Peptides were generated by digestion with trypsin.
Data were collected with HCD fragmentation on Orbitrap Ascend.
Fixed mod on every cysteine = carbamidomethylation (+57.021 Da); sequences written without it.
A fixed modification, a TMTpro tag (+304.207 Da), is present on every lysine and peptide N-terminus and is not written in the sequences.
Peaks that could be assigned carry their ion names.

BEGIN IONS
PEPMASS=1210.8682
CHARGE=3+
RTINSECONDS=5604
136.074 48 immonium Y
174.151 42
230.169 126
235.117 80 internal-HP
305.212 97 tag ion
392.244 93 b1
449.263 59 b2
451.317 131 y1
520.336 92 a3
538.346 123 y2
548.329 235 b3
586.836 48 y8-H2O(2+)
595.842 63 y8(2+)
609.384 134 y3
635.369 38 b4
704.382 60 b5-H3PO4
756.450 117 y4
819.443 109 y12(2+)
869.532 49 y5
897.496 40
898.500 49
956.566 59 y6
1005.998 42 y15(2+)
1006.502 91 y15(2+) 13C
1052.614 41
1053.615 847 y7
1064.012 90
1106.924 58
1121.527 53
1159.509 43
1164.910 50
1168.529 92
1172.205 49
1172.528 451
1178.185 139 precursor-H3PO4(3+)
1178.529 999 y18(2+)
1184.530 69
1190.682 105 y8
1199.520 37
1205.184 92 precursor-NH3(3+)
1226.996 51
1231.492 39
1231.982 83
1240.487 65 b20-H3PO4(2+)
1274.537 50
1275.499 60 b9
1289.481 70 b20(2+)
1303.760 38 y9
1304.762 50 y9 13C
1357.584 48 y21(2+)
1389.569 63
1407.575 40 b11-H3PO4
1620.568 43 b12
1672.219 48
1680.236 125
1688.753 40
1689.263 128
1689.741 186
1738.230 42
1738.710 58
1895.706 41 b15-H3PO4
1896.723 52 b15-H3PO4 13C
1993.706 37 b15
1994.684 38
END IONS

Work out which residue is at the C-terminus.
Lysine (K).

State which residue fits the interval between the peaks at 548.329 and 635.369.
The gap is 87.040, which matches serine (S), residue mass 87.032.

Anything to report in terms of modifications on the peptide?
Yes. To be listed: phosphorylation on S5.

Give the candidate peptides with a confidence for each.
SGVSS(ph)DNEDDDDEEDGNYLHPSLFASK
Conf.: fairly confident
Also possible: SGVS(ph)SDNEDDDDEEDGNYLHPSLFASK, doubtful
Positional isomers that this scan does not fully resolve.

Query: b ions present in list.
b1, b2, b3, b4, b9, b12, b15 and b20.

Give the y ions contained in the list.
y1, y2, y3, y4, y5, y6, y7, y8, y9, y12, y15, y18 and y21.

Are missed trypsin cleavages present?
None.